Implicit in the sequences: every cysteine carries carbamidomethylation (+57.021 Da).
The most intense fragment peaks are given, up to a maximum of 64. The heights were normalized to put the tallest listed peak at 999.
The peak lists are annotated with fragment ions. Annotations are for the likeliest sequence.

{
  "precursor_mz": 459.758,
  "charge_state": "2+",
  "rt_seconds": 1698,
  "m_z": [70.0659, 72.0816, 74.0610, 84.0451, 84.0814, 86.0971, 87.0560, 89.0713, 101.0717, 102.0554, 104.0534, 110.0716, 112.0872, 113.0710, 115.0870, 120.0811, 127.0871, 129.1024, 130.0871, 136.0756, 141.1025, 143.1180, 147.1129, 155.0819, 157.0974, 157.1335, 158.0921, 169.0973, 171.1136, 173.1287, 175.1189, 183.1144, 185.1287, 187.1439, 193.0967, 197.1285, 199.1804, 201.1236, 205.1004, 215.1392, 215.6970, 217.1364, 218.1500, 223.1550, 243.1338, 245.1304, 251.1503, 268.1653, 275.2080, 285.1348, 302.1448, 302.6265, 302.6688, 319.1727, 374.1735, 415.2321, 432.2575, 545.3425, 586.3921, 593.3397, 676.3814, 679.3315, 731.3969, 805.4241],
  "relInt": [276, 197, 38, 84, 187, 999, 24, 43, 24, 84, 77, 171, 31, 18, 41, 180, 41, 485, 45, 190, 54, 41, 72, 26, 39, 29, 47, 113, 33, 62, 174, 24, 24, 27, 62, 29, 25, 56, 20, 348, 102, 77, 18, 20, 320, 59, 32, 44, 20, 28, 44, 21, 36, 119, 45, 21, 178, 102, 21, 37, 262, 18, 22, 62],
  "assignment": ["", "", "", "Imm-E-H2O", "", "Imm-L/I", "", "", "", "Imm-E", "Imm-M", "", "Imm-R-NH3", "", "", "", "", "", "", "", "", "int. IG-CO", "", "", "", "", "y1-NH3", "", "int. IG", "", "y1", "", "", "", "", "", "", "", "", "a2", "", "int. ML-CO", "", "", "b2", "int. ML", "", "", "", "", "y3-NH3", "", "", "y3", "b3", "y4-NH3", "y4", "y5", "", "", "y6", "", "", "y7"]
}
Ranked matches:
* LEMLIGSR (99%)
Formula: C39H71N11O12S
Matched intensity: 51%
Bond coverage: 6 of 7
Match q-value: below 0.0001
Protein match: Dynactin subunit (EmuJ_000871600, A0A068YCT6)
Location: 235-242
Protein's organism: Echinococcus multilocularis
Measured neutral mass: 917.501 Da

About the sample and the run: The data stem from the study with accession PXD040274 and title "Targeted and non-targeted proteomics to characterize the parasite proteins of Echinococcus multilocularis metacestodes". Derived from Echinococcus multilocularis. Cleaved with trypsin. For these spectra the fragmentation method was HCD.